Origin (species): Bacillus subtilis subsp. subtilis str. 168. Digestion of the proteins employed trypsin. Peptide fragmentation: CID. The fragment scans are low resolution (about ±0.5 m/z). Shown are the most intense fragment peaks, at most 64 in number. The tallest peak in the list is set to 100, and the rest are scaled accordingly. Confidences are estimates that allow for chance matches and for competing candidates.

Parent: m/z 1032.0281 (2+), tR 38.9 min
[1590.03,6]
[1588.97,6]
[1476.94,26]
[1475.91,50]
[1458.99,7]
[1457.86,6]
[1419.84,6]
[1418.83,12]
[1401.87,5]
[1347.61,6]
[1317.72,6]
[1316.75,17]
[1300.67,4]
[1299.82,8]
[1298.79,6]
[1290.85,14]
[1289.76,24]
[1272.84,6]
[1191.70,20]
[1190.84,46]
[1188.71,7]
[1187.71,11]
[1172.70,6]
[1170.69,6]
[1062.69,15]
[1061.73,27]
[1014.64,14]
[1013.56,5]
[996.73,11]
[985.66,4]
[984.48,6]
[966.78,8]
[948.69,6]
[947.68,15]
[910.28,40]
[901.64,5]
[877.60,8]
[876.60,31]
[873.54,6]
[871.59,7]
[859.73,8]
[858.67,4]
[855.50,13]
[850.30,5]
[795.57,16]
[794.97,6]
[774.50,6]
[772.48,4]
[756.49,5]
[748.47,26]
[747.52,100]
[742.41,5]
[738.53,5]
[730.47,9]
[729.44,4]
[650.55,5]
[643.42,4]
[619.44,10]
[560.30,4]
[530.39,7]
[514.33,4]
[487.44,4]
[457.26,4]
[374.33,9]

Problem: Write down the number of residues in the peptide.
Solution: Residues: 18.

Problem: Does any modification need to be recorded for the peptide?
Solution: None to report.

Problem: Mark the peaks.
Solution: [(374.33, "y3 +RAK"), (487.44, "y4 +I"), (650.55, "y5 +Y"), (747.52, "y6 +P"), (876.60, "y7 +E"), (947.68, "y8 +A"), (1061.73, "y9 +N"), (1190.84, "y10 +E"), (1289.76, "y11 +V"), (1418.83, "y12 +E"), (1475.91, "y13 +G"), (738.53, "y13++"), (1588.97, "y14 +I"), (794.97, "y14++"), (910.28, "y16++ +TE"), (966.78, "y17++ +L"), (774.50, "b7"), (873.54, "b8 +V"), (1187.71, "b11 +ENA"), (1316.75, "b12 +E"), (730.47, "y6-NH3"), (858.67, "y7-H2O"), (1172.70, "y10-H2O"), (1272.84, "y11-NH3"), (1401.87, "y12-NH3"), (1457.86, "y13-H2O"), (457.26, "b4-H2O"), (756.49, "b7-H2O"), (855.50, "b8-H2O"), (1170.69, "b11-NH3"), (1298.79, "b12-H2O"), (1299.82, "b12-NH3"), (748.47, "y6 13C"), (877.60, "y7 13C"), (948.69, "y8 13C"), (1062.69, "y9 13C"), (1188.71, "b11 13C"), (1191.70, "y10 13C"), (1290.85, "y11 13C"), (1300.67, "b12-NH3 13C"), (1317.72, "b12 13C"), (1419.84, "y12 13C"), (1476.94, "y13 13C"), (1590.03, "y14 13C")]

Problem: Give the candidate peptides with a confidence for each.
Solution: MLTEIGEVENAEPYIRAK
Chance of being right: 99%

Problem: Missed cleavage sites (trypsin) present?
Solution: Yes, 1: after R16.

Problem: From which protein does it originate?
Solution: Citrate synthase 2 (citZ, P39120), residues 228 to 245.